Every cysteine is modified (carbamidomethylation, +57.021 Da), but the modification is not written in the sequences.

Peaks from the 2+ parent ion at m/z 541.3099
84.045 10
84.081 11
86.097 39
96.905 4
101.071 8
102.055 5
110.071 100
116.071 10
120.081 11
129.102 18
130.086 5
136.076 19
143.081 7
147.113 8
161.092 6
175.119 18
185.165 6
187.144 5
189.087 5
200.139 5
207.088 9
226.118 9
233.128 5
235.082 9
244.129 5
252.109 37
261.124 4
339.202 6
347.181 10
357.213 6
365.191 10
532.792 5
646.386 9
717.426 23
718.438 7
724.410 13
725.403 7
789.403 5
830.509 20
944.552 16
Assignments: y1 175.119, y6 646.386, y7 717.426, y8 830.509, y9 944.552, b2 252.109, b3 365.191, b2-NH3 235.082, b3-H2O 347.181, parent-NH3 2+ 532.792, L/I immonium 86.097, H immonium 110.071
Top hit: HNIASIAISR
Match confidence: firm, 99%
Chemical formula: C46H80N16O14 | Calculated mass: 1080.6040 Da | Mass error: +1.2 ppm | Bonds covered: 5 of 9 | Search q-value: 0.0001 | Neutral mass: 1080.605 Da | Stretches of unproven order: S5-S9

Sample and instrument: Experimental condition: organism: cyanobacterial consortium (Candidatus Phormidium alkaliphilum with heterotrophic bacteria); material: cell pellet; treatment: 13C-bicarbonate (2% 13C); setting: stirred photobioreactor, 16:8 h light:dark. Protease for the digest: trypsin. Recorded with HCD fragmentation (instrument: Q Exactive).